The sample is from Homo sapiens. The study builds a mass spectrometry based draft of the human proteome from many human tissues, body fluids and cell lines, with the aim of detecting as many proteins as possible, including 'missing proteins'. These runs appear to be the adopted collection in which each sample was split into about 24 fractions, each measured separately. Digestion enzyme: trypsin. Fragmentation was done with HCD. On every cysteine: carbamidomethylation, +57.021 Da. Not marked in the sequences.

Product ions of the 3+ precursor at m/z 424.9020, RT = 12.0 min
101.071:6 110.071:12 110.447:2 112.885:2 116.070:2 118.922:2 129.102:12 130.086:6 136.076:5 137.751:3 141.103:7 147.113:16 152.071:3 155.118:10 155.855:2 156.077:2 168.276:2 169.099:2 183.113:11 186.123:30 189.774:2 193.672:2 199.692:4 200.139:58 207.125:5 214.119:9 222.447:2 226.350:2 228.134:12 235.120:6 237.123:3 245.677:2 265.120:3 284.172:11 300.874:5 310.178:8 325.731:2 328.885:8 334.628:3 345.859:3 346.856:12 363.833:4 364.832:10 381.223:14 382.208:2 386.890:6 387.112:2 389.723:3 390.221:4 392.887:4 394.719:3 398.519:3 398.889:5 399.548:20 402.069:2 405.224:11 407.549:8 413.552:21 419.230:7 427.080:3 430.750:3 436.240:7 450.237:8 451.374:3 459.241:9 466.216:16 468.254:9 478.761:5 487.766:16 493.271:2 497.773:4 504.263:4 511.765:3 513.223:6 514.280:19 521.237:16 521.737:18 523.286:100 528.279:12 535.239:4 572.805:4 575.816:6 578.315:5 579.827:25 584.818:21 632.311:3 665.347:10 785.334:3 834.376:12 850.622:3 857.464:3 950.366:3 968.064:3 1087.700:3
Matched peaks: 147.113 y1 +K | 284.172 y2 +H | 381.223 y3 +P | 468.254 y4 +S | 430.750 y7 2+ +RVH | 487.766 y8 2+ +N | 523.286 y9 2+ +A | 579.827 y10 2+ +L | 386.890 y10 3+ | 228.134 b2 +NL | 129.102 y1-H2O | 130.086 y1-NH3 | 478.761 y8-H2O 2+ | 514.280 y9-H2O 2+ | 200.139 a2 | 419.230 parent-NH3 3+ | 207.125 int. PH-CO | 235.120 int. PH | 110.071 imm(H)
Top hit: NLANRVHSPHK (confidence 0.99)
Precursor mass error: -0.4 ppm
Bonds covered: 8 of 10
From protein: Inositol 1,4,5-triphosphate receptor associated 1 (IRAG1, Q9Y6F6)
Location: 97-107
Species: Homo sapiens
Residues the ladder does not order: R5-H7